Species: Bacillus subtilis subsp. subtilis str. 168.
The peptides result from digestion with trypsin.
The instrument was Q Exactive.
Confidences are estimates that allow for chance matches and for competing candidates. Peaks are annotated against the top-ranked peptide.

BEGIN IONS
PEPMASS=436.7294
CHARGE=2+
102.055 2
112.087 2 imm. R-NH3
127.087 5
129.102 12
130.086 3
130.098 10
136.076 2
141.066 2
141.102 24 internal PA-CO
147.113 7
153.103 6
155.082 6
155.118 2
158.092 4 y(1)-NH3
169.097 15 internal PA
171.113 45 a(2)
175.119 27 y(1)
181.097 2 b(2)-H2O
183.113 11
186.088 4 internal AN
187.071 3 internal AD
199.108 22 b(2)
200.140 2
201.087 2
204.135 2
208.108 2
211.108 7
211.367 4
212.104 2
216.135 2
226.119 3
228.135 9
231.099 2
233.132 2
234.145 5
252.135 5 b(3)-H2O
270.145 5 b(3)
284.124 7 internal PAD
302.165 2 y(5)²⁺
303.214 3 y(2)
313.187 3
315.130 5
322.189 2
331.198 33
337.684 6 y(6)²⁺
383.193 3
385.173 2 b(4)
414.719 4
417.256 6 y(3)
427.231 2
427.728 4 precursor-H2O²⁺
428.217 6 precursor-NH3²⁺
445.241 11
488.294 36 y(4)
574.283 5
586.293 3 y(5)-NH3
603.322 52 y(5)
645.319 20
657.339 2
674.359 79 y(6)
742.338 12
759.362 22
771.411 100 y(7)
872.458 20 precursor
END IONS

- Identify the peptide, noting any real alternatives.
  #1 TPADANKR: strong
#2 INAENPSK: very weak

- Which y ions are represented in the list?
  y1, y2, y3, y4, y5, y6 and y7.

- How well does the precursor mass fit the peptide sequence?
  With a calculated m/z of 436.7329, the error comes to -7.9 ppm.